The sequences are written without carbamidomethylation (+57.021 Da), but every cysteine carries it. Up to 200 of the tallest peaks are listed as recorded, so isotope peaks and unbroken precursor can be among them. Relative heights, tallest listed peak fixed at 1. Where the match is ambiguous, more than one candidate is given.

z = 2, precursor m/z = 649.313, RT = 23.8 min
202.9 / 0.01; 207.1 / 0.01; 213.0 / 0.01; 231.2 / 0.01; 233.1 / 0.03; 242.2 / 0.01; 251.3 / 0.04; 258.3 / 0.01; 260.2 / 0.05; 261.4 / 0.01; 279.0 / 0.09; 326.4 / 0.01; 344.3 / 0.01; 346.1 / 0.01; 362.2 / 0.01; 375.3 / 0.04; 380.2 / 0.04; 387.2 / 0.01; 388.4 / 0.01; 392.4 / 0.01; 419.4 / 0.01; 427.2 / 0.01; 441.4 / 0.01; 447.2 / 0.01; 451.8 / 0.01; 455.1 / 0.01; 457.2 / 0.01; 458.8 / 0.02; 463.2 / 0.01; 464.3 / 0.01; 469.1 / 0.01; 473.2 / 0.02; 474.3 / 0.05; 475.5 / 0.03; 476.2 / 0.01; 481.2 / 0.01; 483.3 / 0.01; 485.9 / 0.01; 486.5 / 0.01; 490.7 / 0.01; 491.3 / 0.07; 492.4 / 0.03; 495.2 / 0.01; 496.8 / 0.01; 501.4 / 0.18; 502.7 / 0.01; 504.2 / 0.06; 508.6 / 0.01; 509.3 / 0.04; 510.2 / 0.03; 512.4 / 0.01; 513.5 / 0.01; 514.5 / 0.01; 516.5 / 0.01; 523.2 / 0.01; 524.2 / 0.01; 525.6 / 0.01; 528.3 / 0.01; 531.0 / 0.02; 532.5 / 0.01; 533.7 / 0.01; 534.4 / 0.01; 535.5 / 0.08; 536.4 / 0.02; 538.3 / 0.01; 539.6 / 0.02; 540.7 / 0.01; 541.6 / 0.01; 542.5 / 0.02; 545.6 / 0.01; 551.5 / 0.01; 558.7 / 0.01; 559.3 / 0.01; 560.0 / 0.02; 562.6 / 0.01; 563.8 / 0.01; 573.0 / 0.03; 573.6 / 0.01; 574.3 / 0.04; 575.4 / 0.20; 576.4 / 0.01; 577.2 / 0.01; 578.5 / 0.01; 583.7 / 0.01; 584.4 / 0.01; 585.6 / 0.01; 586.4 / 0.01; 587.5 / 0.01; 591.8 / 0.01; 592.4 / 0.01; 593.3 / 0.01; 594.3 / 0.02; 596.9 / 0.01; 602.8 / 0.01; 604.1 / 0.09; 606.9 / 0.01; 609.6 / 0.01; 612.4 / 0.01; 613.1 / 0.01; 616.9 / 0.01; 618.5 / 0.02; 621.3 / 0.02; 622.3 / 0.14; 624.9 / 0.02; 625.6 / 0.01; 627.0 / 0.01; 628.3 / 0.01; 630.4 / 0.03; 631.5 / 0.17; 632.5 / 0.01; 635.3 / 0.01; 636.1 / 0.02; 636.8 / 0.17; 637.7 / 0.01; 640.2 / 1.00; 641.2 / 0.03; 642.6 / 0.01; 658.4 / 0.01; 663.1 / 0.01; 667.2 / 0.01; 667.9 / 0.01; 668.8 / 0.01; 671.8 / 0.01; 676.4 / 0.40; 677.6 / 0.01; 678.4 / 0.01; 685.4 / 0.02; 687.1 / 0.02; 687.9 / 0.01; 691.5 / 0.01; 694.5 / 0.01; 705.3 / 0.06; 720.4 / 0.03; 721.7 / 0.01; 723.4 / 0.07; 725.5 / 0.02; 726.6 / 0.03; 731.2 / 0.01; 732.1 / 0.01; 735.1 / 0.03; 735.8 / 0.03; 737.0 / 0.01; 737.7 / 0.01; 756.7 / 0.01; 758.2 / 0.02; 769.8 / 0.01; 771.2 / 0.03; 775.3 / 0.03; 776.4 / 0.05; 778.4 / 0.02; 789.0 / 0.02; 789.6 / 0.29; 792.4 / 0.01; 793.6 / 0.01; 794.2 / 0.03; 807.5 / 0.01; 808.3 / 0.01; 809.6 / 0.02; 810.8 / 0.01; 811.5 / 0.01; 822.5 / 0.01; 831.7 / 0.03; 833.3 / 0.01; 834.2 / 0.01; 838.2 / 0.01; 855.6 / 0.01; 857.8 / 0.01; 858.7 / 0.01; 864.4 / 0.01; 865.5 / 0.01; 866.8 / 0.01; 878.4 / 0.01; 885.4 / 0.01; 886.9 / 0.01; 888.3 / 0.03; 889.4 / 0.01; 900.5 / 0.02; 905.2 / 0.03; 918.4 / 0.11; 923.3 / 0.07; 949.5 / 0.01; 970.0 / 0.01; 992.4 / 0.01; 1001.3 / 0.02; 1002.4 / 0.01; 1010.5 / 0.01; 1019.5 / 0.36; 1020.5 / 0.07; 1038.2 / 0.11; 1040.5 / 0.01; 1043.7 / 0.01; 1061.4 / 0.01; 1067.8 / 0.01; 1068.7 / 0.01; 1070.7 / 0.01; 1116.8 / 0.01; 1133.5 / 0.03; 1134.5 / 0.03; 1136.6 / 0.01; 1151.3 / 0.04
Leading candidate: YDTELTAEDLK (99%)
PTMs: none
Chemical formula: C56H88N12O23
Calculated mass: 1296.6085 Da
Bond coverage: 8 of 10
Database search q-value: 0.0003
Protein's organism: Anaerotignum neopropionicum
Measured neutral mass: 1296.611 Da
Fragment assignments: y2 at 260.2; b2 at 279.0; y3 at 375.3; b3 at 380.2; b4-H2O at 491.3; b4-H2O M+1 at 492.4; y9-H2O²⁺ at 501.4; y4 at 504.2; b4 at 509.3; y5 at 575.4; y5 M+1 at 576.4; a5 at 594.3; b5-H2O at 604.1; b5 at 622.3; p-H2O²⁺ at 640.2; y6 at 676.4; b6-H2O at 705.3; b6 at 723.4; b7-H2O at 776.4; y7 at 789.6; y8 at 918.4; b8 at 923.3; y9 at 1019.5; b9 at 1038.2; b10-H2O at 1133.5

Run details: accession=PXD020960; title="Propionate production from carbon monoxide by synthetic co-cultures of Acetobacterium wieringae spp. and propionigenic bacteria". Species listed for the study: Acetobacterium wieringae and Anaerotignum neopropionicum DSM 3847. The study asks how a synthetic co-culture of the carboxydotrophic acetogen Acetobacterium wieringae strain JM and the propionigenic Anaerotignum neopropionicum converts carbon monoxide into propionate. Co-cultures grown on CO with acetate were sampled for proteomics at the acetogenic phase (day 4) and at later propionigenic phases (days 11 and 15); gel lanes were cut into slices and measured separately. Sample details: strain: Acetobacterium wieringae strain JM + Anaerotignum neopropionicum DSM 3847; material: cell pellet; treatment: carbon monoxide with 20 mM acetate; medium: basal medium with 1 mM formate, 0.1 g/L yeast extract, 20 mM acetate, CO/N2/CO2 (50:30:20) headspace; time: day 4; extract: SDS lysate, in-gel trypsin digest; fraction: gel slice 1. Enzymatic digestion was performed using trypsin. Fragment spectra were generated by CID and measured on LTQ Orbitrap. Fragments were measured at unit resolution, so match them within 0.5 m/z.